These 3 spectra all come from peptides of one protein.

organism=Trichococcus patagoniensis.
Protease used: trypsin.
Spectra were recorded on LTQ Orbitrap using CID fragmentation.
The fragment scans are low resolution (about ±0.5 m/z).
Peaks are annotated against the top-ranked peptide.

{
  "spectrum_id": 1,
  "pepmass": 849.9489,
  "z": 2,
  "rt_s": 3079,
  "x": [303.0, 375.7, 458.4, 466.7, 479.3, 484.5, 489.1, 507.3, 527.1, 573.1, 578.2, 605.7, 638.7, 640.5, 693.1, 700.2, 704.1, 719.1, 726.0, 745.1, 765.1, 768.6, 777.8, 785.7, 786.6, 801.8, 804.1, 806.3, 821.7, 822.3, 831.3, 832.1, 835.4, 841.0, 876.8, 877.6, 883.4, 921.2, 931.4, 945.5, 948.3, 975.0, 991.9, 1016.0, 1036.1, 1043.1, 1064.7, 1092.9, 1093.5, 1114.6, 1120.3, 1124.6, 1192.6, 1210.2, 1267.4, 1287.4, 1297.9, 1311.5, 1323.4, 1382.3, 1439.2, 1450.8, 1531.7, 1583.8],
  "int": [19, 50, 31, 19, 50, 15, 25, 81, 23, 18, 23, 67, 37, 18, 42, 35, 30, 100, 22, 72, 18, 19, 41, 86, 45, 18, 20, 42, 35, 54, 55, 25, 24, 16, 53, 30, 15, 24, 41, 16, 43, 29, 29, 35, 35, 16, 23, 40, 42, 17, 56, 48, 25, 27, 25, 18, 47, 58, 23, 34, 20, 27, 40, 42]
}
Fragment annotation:
765.1  y7
822.3  y8 +G
921.2  y9 +V
1093.5  y11 +GD
1192.6  y12 +V
1323.4  y13 +M
719.1  y14^2 +L
1583.8  y15 +F
507.3  b4
1311.5  b12
578.2  a5
489.1  y5 or b4-H2O
841.0  parent-H2O^2
Candidate: DFLMVGDVGYLTAGIK
Confidence in the match: 0.99
Not ruled out: nothing close

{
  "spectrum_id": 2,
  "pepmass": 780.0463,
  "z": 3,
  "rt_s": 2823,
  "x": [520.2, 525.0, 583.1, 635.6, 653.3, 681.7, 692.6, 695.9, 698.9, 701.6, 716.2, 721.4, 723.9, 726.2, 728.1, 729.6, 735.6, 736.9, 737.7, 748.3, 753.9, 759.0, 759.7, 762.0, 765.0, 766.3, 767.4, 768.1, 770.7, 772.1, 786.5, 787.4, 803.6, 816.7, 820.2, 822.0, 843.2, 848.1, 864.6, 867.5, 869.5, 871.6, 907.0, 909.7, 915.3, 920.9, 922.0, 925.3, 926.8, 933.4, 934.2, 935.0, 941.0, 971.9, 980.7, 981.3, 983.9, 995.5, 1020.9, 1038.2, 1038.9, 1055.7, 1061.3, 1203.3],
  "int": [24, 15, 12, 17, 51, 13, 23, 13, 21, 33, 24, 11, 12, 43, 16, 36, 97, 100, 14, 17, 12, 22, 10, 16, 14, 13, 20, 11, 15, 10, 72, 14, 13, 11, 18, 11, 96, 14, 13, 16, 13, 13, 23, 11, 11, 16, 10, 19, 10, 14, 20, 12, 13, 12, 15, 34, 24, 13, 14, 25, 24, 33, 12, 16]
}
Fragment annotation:
525.0  y4
653.3  y5 +K
766.3  y6 +L
772.1  y13^2
983.9  y17^2
1055.7  y19^2 +GS
701.6  b13^2
843.2  b16^2 +AVL
981.3  b18^2 +KM[Oxidation]
748.3  y6-H2O
Candidate: QVGSVEVPQEAFMAVLKM[Oxidation]DED
Confidence in the match: 0.99
Not ruled out: nothing close

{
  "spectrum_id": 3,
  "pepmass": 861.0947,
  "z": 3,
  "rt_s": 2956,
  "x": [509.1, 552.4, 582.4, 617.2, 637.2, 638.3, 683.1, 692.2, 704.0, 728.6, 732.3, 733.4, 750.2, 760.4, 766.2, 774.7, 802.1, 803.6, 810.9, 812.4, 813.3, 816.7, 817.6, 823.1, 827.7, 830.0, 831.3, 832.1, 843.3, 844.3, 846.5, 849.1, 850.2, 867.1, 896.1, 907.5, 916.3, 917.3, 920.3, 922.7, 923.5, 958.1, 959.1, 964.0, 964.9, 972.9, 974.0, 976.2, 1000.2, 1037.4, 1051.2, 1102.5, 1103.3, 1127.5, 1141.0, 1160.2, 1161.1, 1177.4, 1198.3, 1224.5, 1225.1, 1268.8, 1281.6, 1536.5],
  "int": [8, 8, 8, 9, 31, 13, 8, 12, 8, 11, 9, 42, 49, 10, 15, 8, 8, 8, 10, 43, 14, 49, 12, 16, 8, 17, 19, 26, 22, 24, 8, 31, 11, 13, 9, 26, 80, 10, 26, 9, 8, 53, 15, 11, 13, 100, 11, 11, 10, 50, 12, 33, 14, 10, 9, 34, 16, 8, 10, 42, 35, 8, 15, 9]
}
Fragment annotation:
509.1  y4
637.2  y5 +K
750.2  y6 +L
849.1  y7 +V
920.3  y8 +A
1051.2  y9 +M
1198.3  y10 +F
812.4  y14^2
976.2  y17^2 +VEV
692.2  b13^2
766.2  b14^2 +F
867.1  b16^2 +MA
916.3  b17^2 +V
972.9  b18^2 +L
1102.5  b20^2 +KM
1160.2  b21^2 +D
1224.5  b22^2 +E
816.7  b22^3
683.1  b13-H2O^2
907.5  b17-H2O^2
964.0  b18-H2O^2
1037.4  b19^2 or b10-H2O
638.3  y5 13C
850.2  y7 13C
Candidate: MKQVGSVEVPQEAFMAVLKMDED
Confidence in the match: 0.90
Not ruled out: nothing close

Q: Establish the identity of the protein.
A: Elongation factor 4 (lepA, A0A2T5ILN8).

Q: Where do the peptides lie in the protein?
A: DFLMVGDVGYLTAGIK (257-272), MKQVGSVEVPQEAFMAVLKMDED (585-607), QVGSVEVPQEAFMAVLKMDED (587-607).

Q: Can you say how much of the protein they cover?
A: 39 of 607 amino acid residues (6%).